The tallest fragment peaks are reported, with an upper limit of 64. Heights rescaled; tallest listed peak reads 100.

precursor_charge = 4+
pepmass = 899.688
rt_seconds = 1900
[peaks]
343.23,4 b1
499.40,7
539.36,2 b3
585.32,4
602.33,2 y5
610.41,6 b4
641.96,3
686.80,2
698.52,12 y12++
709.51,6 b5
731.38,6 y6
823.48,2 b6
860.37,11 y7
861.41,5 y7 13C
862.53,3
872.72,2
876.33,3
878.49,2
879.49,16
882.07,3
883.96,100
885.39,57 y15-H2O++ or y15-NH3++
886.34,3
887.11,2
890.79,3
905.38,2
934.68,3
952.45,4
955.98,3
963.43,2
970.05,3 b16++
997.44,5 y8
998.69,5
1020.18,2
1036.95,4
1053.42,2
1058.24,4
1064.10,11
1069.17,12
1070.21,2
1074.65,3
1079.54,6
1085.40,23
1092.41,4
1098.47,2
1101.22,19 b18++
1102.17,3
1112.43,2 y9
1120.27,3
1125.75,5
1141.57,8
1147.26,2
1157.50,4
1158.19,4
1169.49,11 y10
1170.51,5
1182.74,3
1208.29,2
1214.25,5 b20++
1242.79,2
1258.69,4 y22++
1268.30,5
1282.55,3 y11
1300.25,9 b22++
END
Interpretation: (+229.16)-LPVAVNEQTGNGERDEM(+15.99)DLLGDHEENLAER
P(correct): 0.99
Next best: none close
Modifications: a TMT 6/10/11-plex tag on the N-terminus and oxidation on M17 | Calculated monoisotopic mass: 3594.7059 Da | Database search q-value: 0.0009 | Taxon: Homo sapiens | Precursor neutral mass: 3594.723 Da | Residues the ladder does not order: P2-V3, E7-Q8, T9-E16, M17-D18, N26-R30

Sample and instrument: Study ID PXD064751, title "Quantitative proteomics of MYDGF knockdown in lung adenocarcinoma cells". The specimen is from Homo sapiens. Protein in TEABC, TCEP reduction, MMTS alkylation, trypsin digestion, TMT 6-plex labelling and pooling; SCX fractionation then nano reversed-phase C18 LC-MS/MS on an Orbitrap Fusion Lumos. The proteins were cleaved with trypsin. Acquisition details: instrument Orbitrap Fusion Lumos, fragmentation CID. Fragment m/z values are accurate only to about 0.5.